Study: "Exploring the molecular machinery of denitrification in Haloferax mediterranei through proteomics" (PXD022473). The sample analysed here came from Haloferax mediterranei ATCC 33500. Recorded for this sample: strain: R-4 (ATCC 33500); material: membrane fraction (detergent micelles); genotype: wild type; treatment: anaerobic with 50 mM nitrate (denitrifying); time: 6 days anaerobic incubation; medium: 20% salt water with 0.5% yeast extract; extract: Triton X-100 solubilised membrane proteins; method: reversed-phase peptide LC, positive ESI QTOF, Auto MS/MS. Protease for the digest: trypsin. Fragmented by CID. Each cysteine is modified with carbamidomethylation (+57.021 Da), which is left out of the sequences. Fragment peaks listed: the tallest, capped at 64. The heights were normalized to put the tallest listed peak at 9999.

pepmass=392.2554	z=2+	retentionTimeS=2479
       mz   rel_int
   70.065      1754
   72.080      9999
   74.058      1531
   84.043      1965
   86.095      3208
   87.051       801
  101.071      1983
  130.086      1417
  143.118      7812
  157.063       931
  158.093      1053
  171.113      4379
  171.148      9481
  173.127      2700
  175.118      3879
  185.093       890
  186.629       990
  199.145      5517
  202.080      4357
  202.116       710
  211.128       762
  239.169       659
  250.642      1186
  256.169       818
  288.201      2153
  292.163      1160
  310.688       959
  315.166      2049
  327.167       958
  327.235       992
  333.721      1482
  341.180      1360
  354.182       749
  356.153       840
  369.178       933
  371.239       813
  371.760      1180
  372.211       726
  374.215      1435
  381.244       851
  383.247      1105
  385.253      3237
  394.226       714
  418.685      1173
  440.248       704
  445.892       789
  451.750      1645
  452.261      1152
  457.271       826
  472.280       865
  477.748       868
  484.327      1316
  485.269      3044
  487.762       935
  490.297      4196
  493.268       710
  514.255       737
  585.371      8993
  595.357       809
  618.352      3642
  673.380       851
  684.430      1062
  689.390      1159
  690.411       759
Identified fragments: 175.118 y_1; 288.201 y_2; 385.253 y_3; 484.327 y_4; 585.371 y_5; 684.430 y_6; 199.145 b_2; 158.093 y_1-NH3; 333.721 y_6-H2O^2; 381.244 b_4-H2O; 171.148 a_2; 383.247 precursor-H2O^2; 70.065 immonium P; 72.080 immonium V; 74.058 immonium T; 86.095 immonium L/I
Plausible peptides:
* VVTVPLR: 90%
Calculated monoisotopic mass: 782.5014 Da
Precursor mass error: -6.6 ppm
Matched intensity: 44%
Cleavages seen: 6 of 6
Source protein: Large ribosomal subunit protein eL31 (rpl31R, I3R0V9)
Residues whose order the peaks leave open: none